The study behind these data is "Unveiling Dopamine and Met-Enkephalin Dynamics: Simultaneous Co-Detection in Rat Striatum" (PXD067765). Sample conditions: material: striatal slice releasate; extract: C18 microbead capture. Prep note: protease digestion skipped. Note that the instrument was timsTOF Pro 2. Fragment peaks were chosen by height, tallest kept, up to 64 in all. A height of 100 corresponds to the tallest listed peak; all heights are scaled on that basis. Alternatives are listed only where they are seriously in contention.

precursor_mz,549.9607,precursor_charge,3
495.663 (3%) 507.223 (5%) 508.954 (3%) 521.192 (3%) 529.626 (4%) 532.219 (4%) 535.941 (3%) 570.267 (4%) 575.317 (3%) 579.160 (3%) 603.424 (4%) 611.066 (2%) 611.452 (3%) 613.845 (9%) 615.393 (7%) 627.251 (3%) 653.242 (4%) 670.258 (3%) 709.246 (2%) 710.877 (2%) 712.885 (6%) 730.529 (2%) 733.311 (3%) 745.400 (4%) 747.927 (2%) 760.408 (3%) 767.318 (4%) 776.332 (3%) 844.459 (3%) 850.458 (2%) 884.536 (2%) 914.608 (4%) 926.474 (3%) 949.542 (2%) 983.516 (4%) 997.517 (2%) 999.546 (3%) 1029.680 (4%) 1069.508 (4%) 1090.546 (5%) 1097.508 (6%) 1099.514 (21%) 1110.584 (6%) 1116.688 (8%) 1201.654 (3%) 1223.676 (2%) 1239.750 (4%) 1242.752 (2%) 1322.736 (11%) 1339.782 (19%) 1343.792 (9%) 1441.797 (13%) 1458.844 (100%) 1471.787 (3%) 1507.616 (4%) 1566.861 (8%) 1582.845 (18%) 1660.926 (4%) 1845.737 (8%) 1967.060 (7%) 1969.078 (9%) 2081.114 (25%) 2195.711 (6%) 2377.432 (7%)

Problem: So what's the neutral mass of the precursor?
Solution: 1646.860 Da, where the mass equals 3 times (m/z − 1.00728).

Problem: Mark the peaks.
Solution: 730.53 = y6 | 914.61 = y8 +AL | 1029.68 = y9 +D | 1116.69 = y10 +S | 615.39 = y11^2+ +L | 1343.79 = y12 +N | 1458.84 = y13 +D | 532.22 = b4 | 1441.80 = y13-17 | 670.26 = b6-64 | 1110.58 = b10-64

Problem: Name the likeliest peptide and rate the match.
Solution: {"[+42.0106]-M[+15.9949]DNLSDALKKLKIT": "99%"}

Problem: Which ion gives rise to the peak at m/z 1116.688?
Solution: What appears at m/z 1116.688 is y10, namely the last 10 residues (SDALKKLKIT), charge 1+.

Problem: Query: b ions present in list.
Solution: b4.

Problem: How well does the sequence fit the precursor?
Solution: The m/z should be 549.9710 in theory, so the error is -18.8 ppm.

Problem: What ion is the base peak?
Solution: The peak at m/z 1458.844 belongs to y13, i.e. the last 13 residues (DNLSDALKKLKIT), charge 1+.